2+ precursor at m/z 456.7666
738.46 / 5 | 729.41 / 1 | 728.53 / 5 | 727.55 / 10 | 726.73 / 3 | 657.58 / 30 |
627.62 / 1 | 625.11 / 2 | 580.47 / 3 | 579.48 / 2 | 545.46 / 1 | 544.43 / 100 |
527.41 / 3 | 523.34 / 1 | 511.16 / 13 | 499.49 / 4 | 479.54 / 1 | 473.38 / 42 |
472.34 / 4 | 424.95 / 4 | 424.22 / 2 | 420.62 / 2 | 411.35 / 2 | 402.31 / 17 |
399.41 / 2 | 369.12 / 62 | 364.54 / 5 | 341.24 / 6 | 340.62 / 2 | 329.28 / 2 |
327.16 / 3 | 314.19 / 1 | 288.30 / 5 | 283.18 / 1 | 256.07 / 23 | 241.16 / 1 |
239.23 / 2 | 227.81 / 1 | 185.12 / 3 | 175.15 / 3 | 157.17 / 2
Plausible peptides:
  [+27.9949]-VGAIAANIR (90%)
Mods: formylation on the N-terminus
Chemical formula: C39H69N13O12
Mass error: -0.2 ppm
Share of listed intensity explained: 82%
Protein match: Large ribosomal subunit protein uL6 (rplF, P46898)
Residues: 142-150
Protein's organism: Bacillus subtilis
Stretches of unproven order: V1-G2
Assigned peaks: 175.15 y1 | 288.30 y2 | 402.31 y3 | 473.38 y4 | 544.43 y5 | 657.58 y6 | 185.12 b2 | 256.07 b3 | 369.12 b4 | 511.16 b6 | 738.46 b8 | 527.41 y5-NH3 | 341.24 a4 | 545.46 y5 M+1

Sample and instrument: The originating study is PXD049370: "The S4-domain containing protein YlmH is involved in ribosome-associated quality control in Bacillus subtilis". This one is from Bacillus subtilis subsp. subtilis str. 168. Recorded for this sample: strain: 168; material: cells; medium: LB; extract: anti-FLAG affinity pull-down, in-gel tryptic digest. Proteolysis: trypsin. The peptides were measured on Q Exactive Plus. Fragment masses are of low resolution, good to about 0.5 m/z.